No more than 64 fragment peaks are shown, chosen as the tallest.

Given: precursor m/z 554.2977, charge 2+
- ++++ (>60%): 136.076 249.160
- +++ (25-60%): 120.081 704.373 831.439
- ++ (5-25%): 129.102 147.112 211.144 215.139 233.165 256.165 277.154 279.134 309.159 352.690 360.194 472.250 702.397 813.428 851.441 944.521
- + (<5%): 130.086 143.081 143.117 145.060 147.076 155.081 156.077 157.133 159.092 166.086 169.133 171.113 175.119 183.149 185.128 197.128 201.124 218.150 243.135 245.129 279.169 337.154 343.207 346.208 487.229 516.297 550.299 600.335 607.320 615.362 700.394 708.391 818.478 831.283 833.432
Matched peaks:
- 136.076: immonium Y
- 183.149: internal PL-CO
- 211.144: internal PL
- 215.139: internal LE-CO
- 243.135: internal LE
- 245.129: y2-H2O
- 249.160: a2
- 277.154: b2
- 343.207: internal SVR
- 360.194: y3
- 472.250: internal ESVR
- 516.297: y4
- 615.362: y5
- 702.397: y6
- 813.428: y7-H2O
- 831.439: y7
- 944.521: y8
Interpretation: YLESVRPLM
Reliability: confident, 99%
Modified residues: none
Chemical formula: C50H82N12O14S
Calculated mass: 1106.5794 Da
Error: +1.3 ppm
Bonds covered: 6 of 8
Protein match: Carnitine O-palmitoyltransferase 1, liver isoform (Cpt1a, P97742)

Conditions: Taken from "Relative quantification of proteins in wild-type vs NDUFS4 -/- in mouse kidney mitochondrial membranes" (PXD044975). In terms of species, the sample is from Mus musculus. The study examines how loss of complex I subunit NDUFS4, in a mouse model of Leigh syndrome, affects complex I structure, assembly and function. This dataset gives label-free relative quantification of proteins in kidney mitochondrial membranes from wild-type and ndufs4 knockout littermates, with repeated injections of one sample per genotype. Kidney mitochondrial membranes (20 µg) digested with trypsin in 0.5% deoxycholate for 48 h; deoxycholate removed by ethyl acetate extraction; nano C18 reverse-phase LC, 84 min gradient; Q Exactive Plus, HCD top-10 DDA, label-free. Conditions of this sample: material: kidney mitochondrial membranes; genotype: Ndufs4 knockout (-/-); health: Leigh syndrome model; time: age 4-5 weeks. Cleavage enzyme: trypsin. How were the ions fragmented? By HCD.